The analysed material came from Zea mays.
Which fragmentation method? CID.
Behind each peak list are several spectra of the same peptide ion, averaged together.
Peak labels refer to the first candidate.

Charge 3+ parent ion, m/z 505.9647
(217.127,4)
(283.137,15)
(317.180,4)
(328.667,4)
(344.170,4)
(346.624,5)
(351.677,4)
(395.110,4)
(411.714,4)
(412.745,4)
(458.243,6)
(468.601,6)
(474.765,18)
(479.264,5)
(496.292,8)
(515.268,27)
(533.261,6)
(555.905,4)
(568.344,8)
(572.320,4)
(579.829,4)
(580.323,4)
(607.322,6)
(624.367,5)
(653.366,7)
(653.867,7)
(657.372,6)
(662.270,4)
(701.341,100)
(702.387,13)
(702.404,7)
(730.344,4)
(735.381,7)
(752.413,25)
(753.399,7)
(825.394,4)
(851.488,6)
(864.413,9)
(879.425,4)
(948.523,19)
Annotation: {"y9++": 474.77, "y4-NH3": 479.26, "y4": 496.29, "b5": 568.34, "y11++": 579.83, "y11++ iso1": 580.32, "y5-NH3": 607.32, "y5": 624.37, "y12++": 653.37, "y12++ iso1": 653.87, "y7-NH3": 735.38, "y7": 752.41, "y8": 851.49, "y9": 948.52}
Peptide: LPFPLPVGAQLHAR (confident, 99%)
Mods: none | Chemical formula: C72H114N20O16 | Calculated mass: 1514.8722 Da | Bond coverage: 7 of 13 | Order not fixed by the main ion series: L1-P2, P4-L5, G8-A9, L11-R14